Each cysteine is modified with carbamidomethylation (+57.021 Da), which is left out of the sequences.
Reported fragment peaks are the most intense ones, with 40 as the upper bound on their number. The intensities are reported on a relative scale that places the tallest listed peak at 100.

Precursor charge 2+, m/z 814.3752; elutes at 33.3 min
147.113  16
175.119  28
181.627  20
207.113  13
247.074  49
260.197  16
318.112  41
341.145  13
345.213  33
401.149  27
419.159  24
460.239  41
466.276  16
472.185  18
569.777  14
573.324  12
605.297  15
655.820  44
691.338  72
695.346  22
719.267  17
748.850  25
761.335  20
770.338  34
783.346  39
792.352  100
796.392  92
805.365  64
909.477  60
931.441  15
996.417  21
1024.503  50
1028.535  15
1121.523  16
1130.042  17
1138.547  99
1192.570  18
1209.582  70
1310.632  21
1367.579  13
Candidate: MDATANDITNDRYK
P(correct): 99%
Mods: none
Formula: C66H106N20O26S
Error: +3.1 ppm
Residues whose order the peaks leave open: N10-D11, R12-Y13
Matched peaks:
| m/z | ion |
|---|---|
| 147.11 | y1 |
| 466.28 | y3 |
| 695.35 | y5 |
| 796.39 | y6 |
| 909.48 | y7 |
| 1024.50 | y8 |
| 1138.55 | y9 |
| 569.78 | y9(2+) |
| 1209.58 | y10 |
| 605.30 | y10(2+) |
| 1310.63 | y11 |
| 655.82 | y11(2+) |
| 691.34 | y12(2+) |
| 748.85 | y13(2+) |
| 247.07 | b2 |
| 318.11 | b3 |
| 419.16 | b4 |
| 719.27 | b7 |
| 1121.52 | y9-17 |
| 401.15 | b4-18 |
| 472.19 | b5-18 |
| 805.37 | prec-18(2+) |

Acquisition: The sample analysed here came from Cricetulus griseus. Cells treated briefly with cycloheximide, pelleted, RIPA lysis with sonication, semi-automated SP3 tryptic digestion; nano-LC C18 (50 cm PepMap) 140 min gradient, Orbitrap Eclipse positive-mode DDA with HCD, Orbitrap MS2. The sample: strain: CHO-K1GS (non-antibody producing); material: cell pellet; medium: CD FortiCHO with 4 mM L-glutamine; treatment: cycloheximide before harvest; dose: 100 µg/ml for 5 min; time: 96 h (exponential phase). The protease used was trypsin. Acquisition details: instrument Orbitrap Eclipse, fragmentation HCD.